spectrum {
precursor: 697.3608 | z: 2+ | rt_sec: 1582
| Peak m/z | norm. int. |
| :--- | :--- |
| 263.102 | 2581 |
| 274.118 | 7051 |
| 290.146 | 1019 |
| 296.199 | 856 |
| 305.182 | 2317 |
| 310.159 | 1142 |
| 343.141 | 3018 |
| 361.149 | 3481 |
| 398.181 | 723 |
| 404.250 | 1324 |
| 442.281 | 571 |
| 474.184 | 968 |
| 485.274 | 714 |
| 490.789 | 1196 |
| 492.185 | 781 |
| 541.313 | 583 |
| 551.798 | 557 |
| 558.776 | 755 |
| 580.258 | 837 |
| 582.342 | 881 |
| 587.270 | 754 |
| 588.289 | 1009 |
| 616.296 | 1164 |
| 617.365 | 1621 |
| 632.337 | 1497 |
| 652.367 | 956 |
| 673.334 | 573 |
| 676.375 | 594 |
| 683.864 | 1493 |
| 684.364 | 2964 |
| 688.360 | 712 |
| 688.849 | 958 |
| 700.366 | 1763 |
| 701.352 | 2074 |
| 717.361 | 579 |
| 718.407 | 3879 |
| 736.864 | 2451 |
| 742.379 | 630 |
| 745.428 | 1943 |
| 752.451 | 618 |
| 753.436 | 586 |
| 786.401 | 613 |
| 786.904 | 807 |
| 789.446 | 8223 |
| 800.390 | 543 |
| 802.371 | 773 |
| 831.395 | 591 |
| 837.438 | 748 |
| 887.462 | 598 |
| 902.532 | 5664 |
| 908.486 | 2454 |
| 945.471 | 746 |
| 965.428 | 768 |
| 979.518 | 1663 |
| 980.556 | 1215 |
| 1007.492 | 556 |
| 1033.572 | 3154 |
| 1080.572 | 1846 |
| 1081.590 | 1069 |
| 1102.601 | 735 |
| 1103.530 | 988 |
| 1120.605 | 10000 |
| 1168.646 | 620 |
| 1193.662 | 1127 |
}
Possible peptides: {"SWSMLATNVVASK": "99%"}
Mods: none
Elemental formula: C61H100N16O19S
Theoretical neutral mass: 1392.7071 Da
Mass error: -0.1 ppm
Matched intensity: 52%
Backbone bonds with an ion: 8 of 12
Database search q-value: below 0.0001
Measured neutral mass: 1392.707 Da
Order taken from the database: S1-W2, N8-V9, A11-K13
Explained peaks:
  1120.61 y11
  789.45 y8
  274.12 b2
  902.53 y9
  718.41 y7
  361.15 b3
  1033.57 y10
  343.14 b3-H2O
  305.18 y3
  617.37 y6
  404.25 y4
  474.18 b4-H2O
  688.85 prec-NH3++
  492.19 b4
  587.27 b5-H2O
  1102.60 y11-H2O
  688.36 prec-H2O++
  551.80 y11-H2O++

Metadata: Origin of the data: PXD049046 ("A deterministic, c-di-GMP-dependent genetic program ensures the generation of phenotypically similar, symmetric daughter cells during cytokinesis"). Species: Myxococcus xanthus. Sample details: material: cells; treatment: biotin 100 µM and cephalexin 35 µg/ml; time: 4 h; medium: 1% CTT liquid medium; extract: streptavidin enrichment of biotinylated proteins, on-bead tryptic digest. The peptides result from digestion with trypsin. Fragment spectra were generated by HCD and measured on Orbitrap Exploris 480.